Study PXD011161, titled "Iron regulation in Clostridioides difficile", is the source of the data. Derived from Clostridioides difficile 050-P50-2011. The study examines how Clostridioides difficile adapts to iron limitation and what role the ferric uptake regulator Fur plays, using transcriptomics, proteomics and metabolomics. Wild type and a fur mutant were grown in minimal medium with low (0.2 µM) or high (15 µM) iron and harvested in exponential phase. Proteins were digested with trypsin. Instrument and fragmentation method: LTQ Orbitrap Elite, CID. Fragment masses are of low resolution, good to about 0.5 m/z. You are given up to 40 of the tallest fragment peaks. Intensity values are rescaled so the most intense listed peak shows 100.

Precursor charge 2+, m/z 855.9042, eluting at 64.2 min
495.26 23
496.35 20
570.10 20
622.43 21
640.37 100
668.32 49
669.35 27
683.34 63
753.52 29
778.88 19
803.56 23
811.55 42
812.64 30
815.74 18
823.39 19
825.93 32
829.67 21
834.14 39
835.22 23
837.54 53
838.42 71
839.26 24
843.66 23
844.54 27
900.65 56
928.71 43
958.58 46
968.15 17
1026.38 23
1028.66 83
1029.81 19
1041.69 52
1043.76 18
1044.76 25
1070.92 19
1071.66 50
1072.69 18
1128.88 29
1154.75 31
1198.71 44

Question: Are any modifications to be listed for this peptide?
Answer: Yes, it is modified: cyclisation to pyroglutamate on the N-terminus.

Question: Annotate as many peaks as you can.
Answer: y6 640.37 | y7 753.52 | y8 900.65 | y9 1028.66 | y11 1198.71 | b6 570.10 | b7 683.34 | b8 811.55 | b9 958.58 | b10 1071.66 | b11 1128.88 | y6-H2O 622.43 | b5-H2O 495.26 | y9 isotope 1029.81 | b10 isotope 1072.69

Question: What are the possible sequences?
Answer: [-17.0265]-QANSEGIQFLGSSAYR
Probability correct: 0.99
Other contenders: nothing close

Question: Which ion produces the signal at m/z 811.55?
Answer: m/z 811.55 = b8; the first 8 residues (QANSEGIQ), charge 1+.

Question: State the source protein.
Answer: D-alanyl-D-alanine carboxypeptidase, M15 family (DD-peptidase) (DD-carboxypeptidase) (SAMEA1710456_01795, A0AAX3GZS5), residues 110 to 125; it is shared, with other genes numbering 2.

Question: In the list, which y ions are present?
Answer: y6, y7, y8, y9 and y11.

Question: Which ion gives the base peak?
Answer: Assignment for m/z 640.37: y6, i.e. the last 6 residues (GSSAYR), charge 1+.